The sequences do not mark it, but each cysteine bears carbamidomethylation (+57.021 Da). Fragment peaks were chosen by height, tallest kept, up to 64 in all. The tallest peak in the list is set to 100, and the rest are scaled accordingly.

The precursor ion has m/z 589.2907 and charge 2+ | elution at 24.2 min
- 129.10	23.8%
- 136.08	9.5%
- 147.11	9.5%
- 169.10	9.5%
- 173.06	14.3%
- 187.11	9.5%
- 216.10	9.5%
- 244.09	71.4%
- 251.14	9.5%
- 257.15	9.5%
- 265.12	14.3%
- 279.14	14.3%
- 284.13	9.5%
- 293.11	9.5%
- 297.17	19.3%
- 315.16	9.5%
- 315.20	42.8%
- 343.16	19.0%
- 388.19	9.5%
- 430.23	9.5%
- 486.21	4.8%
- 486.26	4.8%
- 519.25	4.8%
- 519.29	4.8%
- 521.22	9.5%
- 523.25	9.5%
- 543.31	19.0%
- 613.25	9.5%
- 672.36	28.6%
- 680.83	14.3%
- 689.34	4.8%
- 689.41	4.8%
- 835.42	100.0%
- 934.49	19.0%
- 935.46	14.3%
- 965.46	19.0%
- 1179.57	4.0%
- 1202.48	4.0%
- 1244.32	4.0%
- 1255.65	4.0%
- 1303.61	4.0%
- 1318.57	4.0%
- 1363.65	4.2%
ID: GDAVYEIDPAK
Confidence in the match: confident
Also possible: none found
PTMs: none
Theoretical neutral mass: 1176.5663 Da
Precursor mass error: +0.5 ppm
Intensity explained: 61%
Protein: Isoflavone reductase (IFR, Q00016)
Species: Cicer arietinum
Labelled peaks:
315.20,y3
430.23,y4
543.31,y5
672.36,y6
835.42,y7
934.49,y8
173.06,b2
244.09,b3
343.16,b4
129.10,y1-H2O
216.10,a3
284.13,int. DPA
521.22,int. YEID
136.08,Imm-Y

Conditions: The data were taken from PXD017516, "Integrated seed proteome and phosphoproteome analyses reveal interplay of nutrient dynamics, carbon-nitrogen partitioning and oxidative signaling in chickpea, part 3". Biological source: Cicer arietinum. Cleaved with trypsin. Note that the instrument was TripleTOF 6600.